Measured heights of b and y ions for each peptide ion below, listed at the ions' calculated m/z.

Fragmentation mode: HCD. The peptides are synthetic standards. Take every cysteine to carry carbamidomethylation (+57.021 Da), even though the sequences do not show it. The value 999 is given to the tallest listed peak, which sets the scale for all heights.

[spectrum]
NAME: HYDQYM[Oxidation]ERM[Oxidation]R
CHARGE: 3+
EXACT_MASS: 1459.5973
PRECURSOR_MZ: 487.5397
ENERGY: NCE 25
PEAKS
175.119: I = 40 y1
239.631: I = 40 y3^2
301.130: I = 270 b2
322.154: I = 10 y2
416.156: I = 110 b3
427.661: I = 10 b6^2
459.202: I = 30 y6^2
523.231: I = 230 y7^2
544.215: I = 60 b4
570.232: I = 10 b8^2
580.745: I = 649 y8^2
643.750: I = 20 b9^2
662.276: I = 999 y9^2
707.278: I = 30 b5
983.356: I = 20 b7

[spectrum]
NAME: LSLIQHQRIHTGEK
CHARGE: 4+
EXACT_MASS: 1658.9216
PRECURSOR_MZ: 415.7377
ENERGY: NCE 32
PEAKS
147.113: I = 310 y1
201.123: I = 579 b2
276.155: I = 50 y2
286.145: I = 20 y5^2
314.207: I = 60 b3
333.177: I = 210 y3
369.200: I = 60 y9^3
420.738: I = 50 y7^2
434.225: I = 360 y4
443.258: I = 50 b11^3
449.581: I = 220 y11^3
484.767: I = 220 y8^2
487.276: I = 160 y12^3
516.286: I = 140 y13^3
553.297: I = 869 y9^2
571.283: I = 130 y5
617.326: I = 679 y10^2
673.868: I = 999 y11^2
684.367: I = 50 y6
730.410: I = 70 y12^2
840.469: I = 80 y7
968.527: I = 80 y8
976.569: I = 20 b8
1105.586: I = 70 y9

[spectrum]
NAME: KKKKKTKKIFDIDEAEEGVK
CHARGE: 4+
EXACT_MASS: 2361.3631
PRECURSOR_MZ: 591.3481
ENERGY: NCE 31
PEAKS
129.102: I = 878 b2^2
147.113: I = 348 y1
246.181: I = 76 y2
257.197: I = 166 b2
303.203: I = 288 y3
316.666: I = 61 y6^2
321.245: I = 91 b5^2
385.292: I = 61 b3
432.245: I = 333 y4
435.816: I = 45 b7^2
438.701: I = 45 y8^2
458.638: I = 394 b11^3
496.333: I = 333 b12^3
499.863: I = 30 b8^2
513.387: I = 61 b4
534.675: I = 636 b13^3
556.406: I = 91 b9^2
561.288: I = 530 y5
577.689: I = 288 b14^3
601.368: I = 166 b15^3
629.940: I = 151 b10^2
632.325: I = 999 y6
644.382: I = 91 b16^3
687.453: I = 666 b11^2
702.732: I = 45 y18^3
743.995: I = 303 b12^2
745.430: I = 106 y19^3
761.368: I = 651 y7
801.509: I = 379 b13^2
866.030: I = 182 b14^2
876.395: I = 893 y8
901.549: I = 61 b15^2
989.479: I = 91 y9
1059.102: I = 45 b18^2

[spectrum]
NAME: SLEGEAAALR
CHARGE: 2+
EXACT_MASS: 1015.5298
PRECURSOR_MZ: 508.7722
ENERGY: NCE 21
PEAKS
175.119: I = 60 y1
201.123: I = 949 b2
288.203: I = 90 y2
330.166: I = 300 b3
359.240: I = 190 y3
387.187: I = 50 b4
408.714: I = 270 y8^2
430.277: I = 230 y4
465.256: I = 90 y9^2
501.314: I = 360 y5
516.230: I = 90 b5
587.267: I = 50 b6
630.357: I = 110 y6
658.304: I = 30 b7
687.378: I = 719 y7
729.341: I = 20 b8
816.421: I = 999 y8
842.425: I = 10 b9

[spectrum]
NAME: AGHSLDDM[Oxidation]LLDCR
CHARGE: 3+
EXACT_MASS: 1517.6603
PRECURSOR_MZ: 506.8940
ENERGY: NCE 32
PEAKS
175.119: I = 50 y1
266.125: I = 110 b3
282.134: I = 40 y4^2
335.150: I = 999 y2
348.651: I = 110 b7^2
353.157: I = 50 b4
422.169: I = 140 b8^2
450.177: I = 739 y3
466.241: I = 40 b5
563.261: I = 919 y4
581.268: I = 100 b6
676.345: I = 370 y5
696.295: I = 400 b7
843.330: I = 350 b8
938.407: I = 30 y7
956.414: I = 120 b9

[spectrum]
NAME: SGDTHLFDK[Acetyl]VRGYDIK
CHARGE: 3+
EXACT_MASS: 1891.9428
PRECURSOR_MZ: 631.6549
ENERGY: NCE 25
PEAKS
147.113: I = 60 y1
260.197: I = 410 y2
361.135: I = 10 b4
498.194: I = 30 b5
510.795: I = 30 y8^2
611.278: I = 40 b6
641.843: I = 50 y10^2
698.385: I = 60 y11^2
766.915: I = 50 y12^2
817.384: I = 999 b14^2
873.374: I = 20 b8
873.926: I = 70 b15^2
874.952: I = 10 y14^2

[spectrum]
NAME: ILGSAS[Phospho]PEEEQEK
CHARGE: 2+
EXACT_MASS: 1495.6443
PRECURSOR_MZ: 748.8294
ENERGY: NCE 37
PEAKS
147.113: I = 340 y1
227.175: I = 549 b2
276.155: I = 240 y2
284.197: I = 180 b3
404.214: I = 200 y3
444.701: I = 300 y7^2
533.257: I = 450 y4
662.299: I = 380 y5
791.342: I = 160 y6
888.395: I = 999 y7

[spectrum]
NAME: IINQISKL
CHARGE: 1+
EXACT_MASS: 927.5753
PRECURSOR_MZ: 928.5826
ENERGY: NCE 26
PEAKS
227.175: I = 30 b2
260.197: I = 30 y2
341.218: I = 120 b3
347.229: I = 110 y3
460.313: I = 140 y4
469.277: I = 999 b4
582.361: I = 699 b5
588.372: I = 110 y5
669.393: I = 200 b6
702.414: I = 270 y6
797.488: I = 210 b7
815.499: I = 110 y7

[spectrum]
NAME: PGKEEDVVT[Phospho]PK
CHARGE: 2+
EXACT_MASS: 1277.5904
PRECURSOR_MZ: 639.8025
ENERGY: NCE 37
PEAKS
147.113: I = 140 y1
155.081: I = 130 b2
244.166: I = 999 y2
283.176: I = 210 b3
412.219: I = 170 b4
425.180: I = 70 y3
524.248: I = 30 y4
541.262: I = 80 b5
562.765: I = 40 y9^2
623.316: I = 60 y5
656.289: I = 160 b6
738.343: I = 90 y6
755.357: I = 220 b7
854.425: I = 100 b8
867.386: I = 100 y7
996.429: I = 140 y8
1181.545: I = 90 y10